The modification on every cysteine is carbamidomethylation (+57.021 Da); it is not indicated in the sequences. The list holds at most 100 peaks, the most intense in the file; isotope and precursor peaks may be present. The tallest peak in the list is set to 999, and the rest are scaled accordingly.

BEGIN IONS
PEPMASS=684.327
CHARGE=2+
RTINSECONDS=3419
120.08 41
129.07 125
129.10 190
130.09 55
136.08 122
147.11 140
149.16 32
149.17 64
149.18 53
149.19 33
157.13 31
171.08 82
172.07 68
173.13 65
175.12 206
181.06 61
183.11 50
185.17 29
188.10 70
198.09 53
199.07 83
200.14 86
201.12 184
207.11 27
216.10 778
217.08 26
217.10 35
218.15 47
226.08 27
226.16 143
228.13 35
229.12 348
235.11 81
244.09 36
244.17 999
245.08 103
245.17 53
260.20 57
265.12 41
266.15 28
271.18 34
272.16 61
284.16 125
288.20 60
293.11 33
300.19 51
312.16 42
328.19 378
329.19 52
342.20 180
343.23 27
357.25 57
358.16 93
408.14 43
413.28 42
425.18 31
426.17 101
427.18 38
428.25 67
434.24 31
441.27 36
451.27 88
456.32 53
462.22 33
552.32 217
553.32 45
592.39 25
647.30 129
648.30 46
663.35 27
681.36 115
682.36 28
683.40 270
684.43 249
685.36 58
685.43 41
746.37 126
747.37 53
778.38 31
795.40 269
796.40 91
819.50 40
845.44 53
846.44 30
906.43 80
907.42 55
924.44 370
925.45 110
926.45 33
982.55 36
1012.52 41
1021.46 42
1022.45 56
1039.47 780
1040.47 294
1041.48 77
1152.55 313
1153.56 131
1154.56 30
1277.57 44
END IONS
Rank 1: TNIDENETYIR
Confidence in the match: very high, 99%
Could also be: n/a
Molecular formula: C57H90N16O23; Explained intensity: 48%; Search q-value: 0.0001; Source protein: Peptidase S8/S53 domain-containing protein (HMPREF0397_0100, D5RA65); Protein positions: 398-408; Species: Fusobacterium nucleatum; Stretches of unproven order: T1-N2
Ions assigned: 1039.47 = y8, 216.10 = b2, 924.44 = y7, 1152.55 = y9, 1040.47 = y8 M+1, 795.40 = y6, 552.32 = y4, 175.12 = y1, 1153.56 = y9 M+1, 136.08 = imm. Y, 681.36 = y5, 925.45 = y7 M+1, 245.08 = int. DE, 796.40 = y6 M+1, 451.27 = y3, 200.14 = int. NI-28, 199.07 = b2-17, 906.43 = y7-18, 1041.48 = y8 M+2, 188.10 = a2, 288.20 = y2, 1022.45 = y8-17, 907.42 = y7-17, 198.09 = b2-18, 329.19 = b3, 553.32 = y4 M+1, 312.16 = b3-17, 1021.46 = y8-18, 265.12 = int. TY, 427.18 = b4-17, 244.09 = int. EN, 217.10 = b2 M+1, 228.13 = int. NI, 271.18 = y2-17, 926.45 = y7 M+2, 778.38 = y6-17, 434.24 = y3-17, 1154.56 = y9 M+2, 682.36 = y5 M+1, 663.35 = y5-18, 226.08 = int. EN-18, 217.08 = int. DE-28
Probable co-eluting peptide: LDEYVVGQDEAK/2 at m/z 683.33, with 147.11 = y1, 218.15 = y2, 229.12 = b2, 358.16 = b3, 462.22 = y4, 647.30 = y6, 746.37 = y7, 845.44 = y8

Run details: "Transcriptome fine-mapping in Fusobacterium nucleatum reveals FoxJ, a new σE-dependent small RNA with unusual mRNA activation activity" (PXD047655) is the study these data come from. The material is from Fusobacterium nucleatum subsp. nucleatum ATCC 23726. Sample conditions: strain: ATCC 23726; material: cells; genome: NZ_CP028109.1. Cleaved with trypsin. Instrument and fragmentation method: Orbitrap Fusion, HCD.